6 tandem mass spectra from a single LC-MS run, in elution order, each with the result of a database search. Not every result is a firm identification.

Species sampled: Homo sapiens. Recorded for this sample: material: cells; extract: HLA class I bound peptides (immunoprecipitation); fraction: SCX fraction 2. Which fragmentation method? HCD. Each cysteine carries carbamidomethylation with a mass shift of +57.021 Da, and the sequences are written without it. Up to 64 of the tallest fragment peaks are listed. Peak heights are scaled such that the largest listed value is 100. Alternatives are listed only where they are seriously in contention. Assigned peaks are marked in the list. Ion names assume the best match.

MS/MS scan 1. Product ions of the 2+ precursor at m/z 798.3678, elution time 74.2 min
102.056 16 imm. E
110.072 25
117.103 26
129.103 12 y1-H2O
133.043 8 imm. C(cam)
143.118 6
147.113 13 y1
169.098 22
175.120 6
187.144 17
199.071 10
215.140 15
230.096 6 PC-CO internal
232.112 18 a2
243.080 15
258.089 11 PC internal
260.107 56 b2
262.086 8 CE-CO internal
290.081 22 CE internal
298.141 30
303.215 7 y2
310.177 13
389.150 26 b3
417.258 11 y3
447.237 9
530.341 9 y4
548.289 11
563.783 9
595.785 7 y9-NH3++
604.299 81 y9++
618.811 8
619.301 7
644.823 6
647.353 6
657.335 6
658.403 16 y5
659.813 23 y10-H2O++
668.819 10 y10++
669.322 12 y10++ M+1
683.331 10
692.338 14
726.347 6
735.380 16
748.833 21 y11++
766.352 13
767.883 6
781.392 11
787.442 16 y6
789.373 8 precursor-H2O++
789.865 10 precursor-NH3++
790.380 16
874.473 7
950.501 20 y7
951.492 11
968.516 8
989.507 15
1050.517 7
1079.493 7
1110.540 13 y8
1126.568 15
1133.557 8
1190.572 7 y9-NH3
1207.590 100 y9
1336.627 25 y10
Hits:
#1 VCEPCYEQLNRK, 99%

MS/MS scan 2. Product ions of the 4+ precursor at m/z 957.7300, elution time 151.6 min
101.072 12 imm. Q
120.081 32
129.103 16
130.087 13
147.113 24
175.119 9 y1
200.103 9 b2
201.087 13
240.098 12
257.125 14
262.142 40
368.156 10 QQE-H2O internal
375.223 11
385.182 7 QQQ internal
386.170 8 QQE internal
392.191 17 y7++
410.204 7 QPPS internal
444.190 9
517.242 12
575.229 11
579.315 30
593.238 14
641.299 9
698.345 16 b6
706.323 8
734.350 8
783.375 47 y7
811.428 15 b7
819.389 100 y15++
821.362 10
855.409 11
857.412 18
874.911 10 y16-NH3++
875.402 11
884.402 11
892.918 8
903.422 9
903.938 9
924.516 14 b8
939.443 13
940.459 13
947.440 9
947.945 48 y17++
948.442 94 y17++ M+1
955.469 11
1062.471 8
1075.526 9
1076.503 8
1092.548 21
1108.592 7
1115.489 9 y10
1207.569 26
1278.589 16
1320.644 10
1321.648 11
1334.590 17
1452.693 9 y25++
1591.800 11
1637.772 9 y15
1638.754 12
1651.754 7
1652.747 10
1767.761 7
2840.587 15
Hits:
#1 AQQEQLLLQKQLQQQQQ(+0.98)QPPSQLCTAPASSHER, 15%
#2 AQQEQLLLQKQLQ(+0.98)QQQQQPPSQLCTAPASSHER, 10%
#3 AQQEQLLLQKQLQQQQQQ(+0.98)PPSQLCTAPASSHER, 10%
#4 AQQEQLLLQKQ(+0.98)LQQQQQQPPSQLCTAPASSHER, 10%
The site of the modification is ambiguous.

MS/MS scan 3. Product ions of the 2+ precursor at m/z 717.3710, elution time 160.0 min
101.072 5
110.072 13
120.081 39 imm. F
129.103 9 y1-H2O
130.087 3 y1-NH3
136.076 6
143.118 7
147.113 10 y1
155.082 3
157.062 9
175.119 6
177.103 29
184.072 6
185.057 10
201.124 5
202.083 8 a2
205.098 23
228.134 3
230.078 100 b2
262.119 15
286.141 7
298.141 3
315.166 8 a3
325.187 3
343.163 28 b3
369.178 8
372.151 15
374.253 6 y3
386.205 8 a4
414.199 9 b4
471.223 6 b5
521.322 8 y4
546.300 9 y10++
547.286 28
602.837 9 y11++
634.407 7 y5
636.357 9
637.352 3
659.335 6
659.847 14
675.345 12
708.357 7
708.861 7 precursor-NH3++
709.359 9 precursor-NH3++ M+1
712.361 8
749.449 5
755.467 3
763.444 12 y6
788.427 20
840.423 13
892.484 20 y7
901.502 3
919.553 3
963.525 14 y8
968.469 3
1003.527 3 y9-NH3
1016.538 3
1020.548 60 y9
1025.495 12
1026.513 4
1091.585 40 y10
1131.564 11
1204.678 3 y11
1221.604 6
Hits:
#1 NN(+0.98)LAGAEELFARK, 55%
#2 N(+0.98)NLAGAEELFARK, 45%
The site of the modification is ambiguous.

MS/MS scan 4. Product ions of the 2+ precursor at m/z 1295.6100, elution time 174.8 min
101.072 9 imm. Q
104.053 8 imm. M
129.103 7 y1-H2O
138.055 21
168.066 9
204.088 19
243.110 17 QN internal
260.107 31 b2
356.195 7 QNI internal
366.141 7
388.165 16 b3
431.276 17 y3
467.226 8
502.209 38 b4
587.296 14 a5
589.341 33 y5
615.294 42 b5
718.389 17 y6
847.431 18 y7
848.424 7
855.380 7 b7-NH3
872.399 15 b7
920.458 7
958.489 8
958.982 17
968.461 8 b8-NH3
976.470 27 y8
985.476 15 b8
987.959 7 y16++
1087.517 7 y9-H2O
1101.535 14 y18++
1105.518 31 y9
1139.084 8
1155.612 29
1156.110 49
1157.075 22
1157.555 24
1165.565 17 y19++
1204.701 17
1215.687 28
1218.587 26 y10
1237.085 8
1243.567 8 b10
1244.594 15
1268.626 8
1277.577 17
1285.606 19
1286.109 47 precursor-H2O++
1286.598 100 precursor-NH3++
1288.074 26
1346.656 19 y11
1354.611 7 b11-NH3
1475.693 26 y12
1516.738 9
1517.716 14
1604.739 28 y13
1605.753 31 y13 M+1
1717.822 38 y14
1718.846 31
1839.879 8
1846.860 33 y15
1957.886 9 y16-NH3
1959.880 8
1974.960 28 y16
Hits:
#1 MQQNIQELEEQLEEEESARQK selected as M+1, 90%

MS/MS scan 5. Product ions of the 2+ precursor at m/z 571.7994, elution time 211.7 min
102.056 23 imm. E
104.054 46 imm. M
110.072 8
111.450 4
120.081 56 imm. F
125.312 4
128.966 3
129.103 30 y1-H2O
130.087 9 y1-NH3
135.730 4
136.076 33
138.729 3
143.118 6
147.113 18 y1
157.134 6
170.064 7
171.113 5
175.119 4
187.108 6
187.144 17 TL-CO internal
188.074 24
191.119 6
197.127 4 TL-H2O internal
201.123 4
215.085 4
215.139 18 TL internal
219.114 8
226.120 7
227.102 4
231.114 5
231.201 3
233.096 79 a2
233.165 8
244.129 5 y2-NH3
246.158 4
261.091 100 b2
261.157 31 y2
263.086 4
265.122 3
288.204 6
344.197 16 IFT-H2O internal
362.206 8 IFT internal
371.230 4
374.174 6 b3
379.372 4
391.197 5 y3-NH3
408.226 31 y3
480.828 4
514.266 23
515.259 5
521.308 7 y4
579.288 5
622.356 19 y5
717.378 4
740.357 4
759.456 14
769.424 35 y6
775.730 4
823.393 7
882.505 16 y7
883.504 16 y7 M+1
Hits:
#1 MEIFTLFNK, 99%

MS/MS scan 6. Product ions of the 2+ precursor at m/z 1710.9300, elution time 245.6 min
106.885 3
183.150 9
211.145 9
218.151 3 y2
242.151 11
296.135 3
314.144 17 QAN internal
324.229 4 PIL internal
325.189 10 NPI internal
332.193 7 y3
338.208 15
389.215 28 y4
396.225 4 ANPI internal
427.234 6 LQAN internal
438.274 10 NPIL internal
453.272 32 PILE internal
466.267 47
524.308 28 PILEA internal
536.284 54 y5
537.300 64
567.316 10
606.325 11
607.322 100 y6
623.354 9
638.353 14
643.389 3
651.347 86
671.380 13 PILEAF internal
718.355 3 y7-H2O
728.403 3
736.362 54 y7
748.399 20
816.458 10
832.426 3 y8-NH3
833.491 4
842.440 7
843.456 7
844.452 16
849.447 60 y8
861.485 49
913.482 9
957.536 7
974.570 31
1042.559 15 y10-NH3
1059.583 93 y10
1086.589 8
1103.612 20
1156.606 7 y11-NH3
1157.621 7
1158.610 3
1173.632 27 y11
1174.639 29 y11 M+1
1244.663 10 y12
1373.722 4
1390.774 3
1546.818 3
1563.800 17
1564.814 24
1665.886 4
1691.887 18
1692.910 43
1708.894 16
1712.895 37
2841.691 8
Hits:
#1 (+42.01)-HKGKKDTSITGELEKQLLQANPILEAFGNAK, 90%